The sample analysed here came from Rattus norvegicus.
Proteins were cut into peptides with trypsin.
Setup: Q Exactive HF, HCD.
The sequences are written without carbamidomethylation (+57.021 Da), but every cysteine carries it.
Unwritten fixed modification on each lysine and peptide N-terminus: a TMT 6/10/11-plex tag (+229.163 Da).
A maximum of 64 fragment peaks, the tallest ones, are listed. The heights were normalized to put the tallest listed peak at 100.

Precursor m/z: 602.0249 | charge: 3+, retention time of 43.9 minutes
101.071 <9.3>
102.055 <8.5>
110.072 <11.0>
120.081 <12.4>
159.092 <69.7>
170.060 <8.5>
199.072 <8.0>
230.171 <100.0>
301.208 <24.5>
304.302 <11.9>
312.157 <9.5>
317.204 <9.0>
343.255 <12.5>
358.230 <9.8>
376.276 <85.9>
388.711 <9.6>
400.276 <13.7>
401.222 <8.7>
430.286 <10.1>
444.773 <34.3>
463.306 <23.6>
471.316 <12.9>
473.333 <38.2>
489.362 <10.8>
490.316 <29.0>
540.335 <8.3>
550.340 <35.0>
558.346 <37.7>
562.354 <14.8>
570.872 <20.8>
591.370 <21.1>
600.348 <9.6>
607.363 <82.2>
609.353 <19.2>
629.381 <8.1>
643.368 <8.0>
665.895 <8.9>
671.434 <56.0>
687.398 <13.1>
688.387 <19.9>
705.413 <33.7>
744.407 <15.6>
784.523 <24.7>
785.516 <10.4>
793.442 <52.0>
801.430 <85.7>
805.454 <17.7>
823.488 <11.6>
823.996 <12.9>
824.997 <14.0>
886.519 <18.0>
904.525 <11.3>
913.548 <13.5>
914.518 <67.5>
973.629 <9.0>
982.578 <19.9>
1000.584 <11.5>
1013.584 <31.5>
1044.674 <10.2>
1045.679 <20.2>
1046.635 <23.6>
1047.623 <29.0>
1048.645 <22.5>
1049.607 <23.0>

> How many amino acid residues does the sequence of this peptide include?
12 residues in total.

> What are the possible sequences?
QISILESVNTNK (prob. 99%)

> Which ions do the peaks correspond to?
* 101.071 = immonium Q
* 102.055 = immonium E
* 230.171 = cleaved tag
* 358.230 = b_1
* 376.276 = y_1
* 471.316 = b_2
* 490.316 = y_2
* 540.335 = b_3-H2O
* 558.346 = b_3
* 591.370 = y_3
* 671.434 = b_4
* 687.398 = y_4-H2O
* 688.387 = y_4-NH3
* 705.413 = y_4
* 784.523 = b_5
* 913.548 = b_6
* 982.578 = b_7-H2O
* 1000.584 = b_7
Looks chimeric with: SIQADGLVWGSSK/3 at m/z 602.68, with b_2 430.286, y_2 463.306, y_3 550.340, y_4 607.363, b_4 629.381, b_5 744.407, y_5 793.442, b_6 801.430, b_7 914.518, b_8 1013.584